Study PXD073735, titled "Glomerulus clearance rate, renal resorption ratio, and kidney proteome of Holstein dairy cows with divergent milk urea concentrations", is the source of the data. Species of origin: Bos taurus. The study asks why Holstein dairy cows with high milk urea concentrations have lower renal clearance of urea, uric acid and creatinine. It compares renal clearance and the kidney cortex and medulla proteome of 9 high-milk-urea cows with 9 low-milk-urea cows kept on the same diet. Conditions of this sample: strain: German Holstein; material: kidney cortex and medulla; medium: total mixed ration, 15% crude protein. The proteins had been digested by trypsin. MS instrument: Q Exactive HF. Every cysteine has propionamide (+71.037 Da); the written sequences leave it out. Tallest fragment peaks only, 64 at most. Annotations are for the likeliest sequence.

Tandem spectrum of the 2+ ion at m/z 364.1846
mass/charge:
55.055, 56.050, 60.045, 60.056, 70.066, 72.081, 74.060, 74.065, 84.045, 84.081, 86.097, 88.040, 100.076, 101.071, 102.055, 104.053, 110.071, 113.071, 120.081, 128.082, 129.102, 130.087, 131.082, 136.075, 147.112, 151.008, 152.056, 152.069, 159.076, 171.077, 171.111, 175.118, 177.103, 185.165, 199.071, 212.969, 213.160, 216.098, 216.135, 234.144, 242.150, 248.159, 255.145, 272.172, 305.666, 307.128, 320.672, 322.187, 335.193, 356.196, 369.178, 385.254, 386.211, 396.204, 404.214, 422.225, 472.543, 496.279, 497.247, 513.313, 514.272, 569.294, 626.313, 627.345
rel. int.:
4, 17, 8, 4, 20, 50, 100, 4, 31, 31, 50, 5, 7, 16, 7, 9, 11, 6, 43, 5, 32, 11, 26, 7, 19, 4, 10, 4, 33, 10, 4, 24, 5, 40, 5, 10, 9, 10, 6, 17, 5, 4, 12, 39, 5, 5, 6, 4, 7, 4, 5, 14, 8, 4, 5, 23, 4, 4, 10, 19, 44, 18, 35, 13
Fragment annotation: Imm-S at 60.045; a1 at 74.060; Imm-K-NH3 at 84.081; Imm-F at 120.081; y1-H2O at 129.102; y1-NH3 at 130.087; a2 at 131.082; y1 at 147.112; b2 at 159.076; y2-H2O at 216.135; y2 at 234.144; y3 at 335.193; y4-H2O at 404.214; y4 at 422.225; y5 at 569.294; y6 at 626.313
Top candidate: TGFSTSK
Confidence in the match: high, 99%
PTMs: none | Calculated monoisotopic mass: 726.3548 Da | Mass error: -0.2 ppm | Matched intensity: 41% | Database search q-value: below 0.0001 | Protein's organism: Bos taurus | Neutral mass: 726.355 Da